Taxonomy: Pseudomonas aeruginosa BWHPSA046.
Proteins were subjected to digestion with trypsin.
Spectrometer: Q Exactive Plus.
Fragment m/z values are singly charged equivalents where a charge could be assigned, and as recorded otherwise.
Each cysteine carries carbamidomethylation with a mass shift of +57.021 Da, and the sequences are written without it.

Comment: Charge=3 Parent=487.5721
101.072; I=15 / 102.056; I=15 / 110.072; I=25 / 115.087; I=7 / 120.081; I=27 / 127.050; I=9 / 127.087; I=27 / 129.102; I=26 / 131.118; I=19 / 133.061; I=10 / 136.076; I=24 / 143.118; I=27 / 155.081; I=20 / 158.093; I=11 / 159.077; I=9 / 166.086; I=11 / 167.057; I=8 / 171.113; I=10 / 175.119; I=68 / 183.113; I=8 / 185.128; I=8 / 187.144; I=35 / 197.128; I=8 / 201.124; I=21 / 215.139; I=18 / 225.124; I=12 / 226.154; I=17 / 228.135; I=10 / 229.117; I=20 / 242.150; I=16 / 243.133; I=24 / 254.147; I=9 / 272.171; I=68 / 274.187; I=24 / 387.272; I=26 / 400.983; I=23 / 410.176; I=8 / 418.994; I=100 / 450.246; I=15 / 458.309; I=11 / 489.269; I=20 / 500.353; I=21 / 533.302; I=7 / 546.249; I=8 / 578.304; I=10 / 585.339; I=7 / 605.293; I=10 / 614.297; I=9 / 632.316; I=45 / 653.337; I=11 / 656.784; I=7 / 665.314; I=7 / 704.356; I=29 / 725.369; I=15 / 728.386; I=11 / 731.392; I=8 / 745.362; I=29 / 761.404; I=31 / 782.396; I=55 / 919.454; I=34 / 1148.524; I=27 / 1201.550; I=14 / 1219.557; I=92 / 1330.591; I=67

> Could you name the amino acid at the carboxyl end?
Residue: arginine (R).

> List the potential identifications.
* IQAGGDHGFQGFAR (very strong)

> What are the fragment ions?
* 101.07 = imm Q
* 110.07 = imm H
* 120.08 = imm F
* 158.09 = y1-NH3
* 175.12 = y1
* 225.12 = b2-NH3
* 242.15 = b2
* 450.25 = y4
* 546.25 = y10++
* 578.30 = y5
* 665.31 = y13-H2O++
* 725.37 = y6
* 782.40 = y7
* 919.45 = y8
* 1148.52 = y11
* 1201.55 = y12-H2O
* 1219.56 = y12
* 1330.59 = y13-NH3

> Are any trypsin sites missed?
The peptide contains none.